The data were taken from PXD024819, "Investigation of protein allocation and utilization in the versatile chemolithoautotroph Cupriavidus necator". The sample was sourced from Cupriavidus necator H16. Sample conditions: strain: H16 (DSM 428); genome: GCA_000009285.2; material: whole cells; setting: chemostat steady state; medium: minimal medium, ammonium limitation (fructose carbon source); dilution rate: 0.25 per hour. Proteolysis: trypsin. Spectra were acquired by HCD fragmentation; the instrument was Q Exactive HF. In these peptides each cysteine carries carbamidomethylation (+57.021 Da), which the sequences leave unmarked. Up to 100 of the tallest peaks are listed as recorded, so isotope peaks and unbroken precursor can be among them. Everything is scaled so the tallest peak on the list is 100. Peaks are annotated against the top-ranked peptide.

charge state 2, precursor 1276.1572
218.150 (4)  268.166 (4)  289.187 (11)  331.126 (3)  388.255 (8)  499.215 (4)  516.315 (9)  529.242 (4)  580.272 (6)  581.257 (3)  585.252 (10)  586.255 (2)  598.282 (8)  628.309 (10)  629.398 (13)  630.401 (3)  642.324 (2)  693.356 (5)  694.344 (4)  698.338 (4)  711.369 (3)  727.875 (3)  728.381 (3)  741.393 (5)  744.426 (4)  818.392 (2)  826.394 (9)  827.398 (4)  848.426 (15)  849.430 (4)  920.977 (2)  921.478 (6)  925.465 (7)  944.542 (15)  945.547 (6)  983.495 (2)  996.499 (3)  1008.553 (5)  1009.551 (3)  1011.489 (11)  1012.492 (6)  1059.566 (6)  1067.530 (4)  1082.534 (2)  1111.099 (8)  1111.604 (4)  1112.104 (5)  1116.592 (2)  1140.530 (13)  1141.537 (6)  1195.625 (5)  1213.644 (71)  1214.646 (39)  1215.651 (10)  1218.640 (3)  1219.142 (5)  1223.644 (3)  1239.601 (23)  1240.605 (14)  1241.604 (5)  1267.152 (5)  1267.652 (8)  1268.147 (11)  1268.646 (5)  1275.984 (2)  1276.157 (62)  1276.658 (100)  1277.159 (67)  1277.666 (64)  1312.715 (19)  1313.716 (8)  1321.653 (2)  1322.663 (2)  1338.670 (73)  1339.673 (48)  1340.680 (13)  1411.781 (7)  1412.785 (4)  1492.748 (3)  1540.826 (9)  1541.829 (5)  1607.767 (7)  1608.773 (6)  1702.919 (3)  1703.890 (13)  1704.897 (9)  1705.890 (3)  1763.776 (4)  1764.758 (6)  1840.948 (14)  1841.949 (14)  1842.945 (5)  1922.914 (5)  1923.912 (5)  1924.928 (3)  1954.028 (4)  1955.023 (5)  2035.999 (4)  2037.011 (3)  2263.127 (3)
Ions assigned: 218.150 y2, 289.187 y3, 388.255 y4, 516.315 y5, 629.398 y6, 744.426 y7, 944.542 y9, 1059.566 y10, 1116.592 y11, 1213.644 y12, 1312.715 y13, 1411.781 y14, 1540.826 y15, 1703.890 y16, 1840.948 y17, 920.977 y17++, 1954.028 y18, 1111.099 y21++, 1218.640 y23++, 331.126 b3, 499.215 b5, 598.282 b6, 711.369 b7, 848.426 b8, 1011.489 b9, 1140.530 b10, 1239.601 b11, 1338.670 b12, 1492.748 b14, 1607.767 b15, 1922.914 b18, 2035.999 b19, 1082.534 b20++, 2263.127 b21, 1195.625 y12-H2O, 580.272 b6-H2O, 581.257 b6-NH3, 693.356 b7-H2O, 694.344 b7-NH3, 1321.653 b12-NH3, 983.495 a9, 1267.152 prec-H2O++, 1276.157 prec++, 268.166 int(PAV), 529.242 int(HYEV), 585.252 int(PGN(deam)TVD), 586.255 int(PGN(deam)TVD) iso1, 630.401 y6 iso1, 849.430 b8 iso1, 945.547 y9 iso1, 1012.492 b9 iso1, 1111.604 y21++ iso1, 1112.104 y21++ iso2, 1141.537 b10 iso1, 1214.646 y12 iso1, 1215.651 y12 iso2, 1219.142 y23++ iso1, 1240.605 b11 iso1, 1241.604 b11 iso2, 1267.652 prec-H2O++ iso1, 1268.147 prec-H2O++ iso2, 1268.646 prec-H2O++ iso3, 1276.658 prec++ iso1, 1277.159 prec++ iso2, 1277.666 prec++ iso3, 1313.716 y13 iso1, 1322.663 b12-NH3 iso1, 1339.673 b12 iso1, 1340.680 b12 iso2, 1412.785 y14 iso1, 1541.829 y15 iso1, 1608.773 b15 iso1, 1704.897 y16 iso1, 1705.890 y16 iso2, 1841.949 y17 iso1, 1842.945 y17 iso2, 1923.912 b18 iso1, 1924.928 b18 iso2, 1955.023 y18 iso1, 2037.011 b19 iso1
First choice: DNTPAVIHYEVVPGN(deam)TVDIQVAAK, probability 0.99
Mods: deamidation on N15 | Explained intensity: 92% | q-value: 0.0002 | From protein: Fumarate hydratase class I (fumA, Q0K8Q6) | Observed mass: 2550.300 Da | Order not shown by the fragments: N2-T3, P4-A5, T16-V17, A23-K24